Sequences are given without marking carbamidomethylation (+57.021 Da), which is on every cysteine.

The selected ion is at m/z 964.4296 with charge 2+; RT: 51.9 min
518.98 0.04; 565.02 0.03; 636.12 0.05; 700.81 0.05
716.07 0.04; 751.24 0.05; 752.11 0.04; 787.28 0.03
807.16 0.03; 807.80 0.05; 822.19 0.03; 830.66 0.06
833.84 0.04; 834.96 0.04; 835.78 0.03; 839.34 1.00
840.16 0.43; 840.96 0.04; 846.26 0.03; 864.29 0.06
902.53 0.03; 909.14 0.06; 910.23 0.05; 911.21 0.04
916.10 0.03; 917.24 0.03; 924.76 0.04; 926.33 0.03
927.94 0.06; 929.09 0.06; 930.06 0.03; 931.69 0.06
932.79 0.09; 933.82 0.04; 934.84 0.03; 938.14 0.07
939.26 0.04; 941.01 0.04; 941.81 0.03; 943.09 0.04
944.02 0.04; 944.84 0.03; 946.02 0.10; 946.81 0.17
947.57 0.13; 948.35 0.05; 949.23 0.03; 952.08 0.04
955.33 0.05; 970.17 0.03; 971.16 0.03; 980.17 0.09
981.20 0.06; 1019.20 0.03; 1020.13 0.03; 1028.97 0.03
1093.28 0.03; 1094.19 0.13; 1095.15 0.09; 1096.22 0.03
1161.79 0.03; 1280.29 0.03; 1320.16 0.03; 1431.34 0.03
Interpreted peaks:
y5: 565.02
y6: 636.12
y7: 751.24
y8: 822.19
y9: 909.14
y10: 980.17
y11: 1093.28
y16++: 839.34
b9: 1019.20
a7: 807.16
y10 isotope: 981.20
Proposed peptide: YSPN[+0.9840]GEWIASADASGM[+15.9949]VR 35%; none of these 65%
Precursor neutral mass: 1926.845 Da

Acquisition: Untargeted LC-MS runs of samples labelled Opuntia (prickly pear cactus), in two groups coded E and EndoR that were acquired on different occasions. The digestion used trypsin. Ion dissociation was performed by CID. Fragment m/z values are accurate only to about 0.5.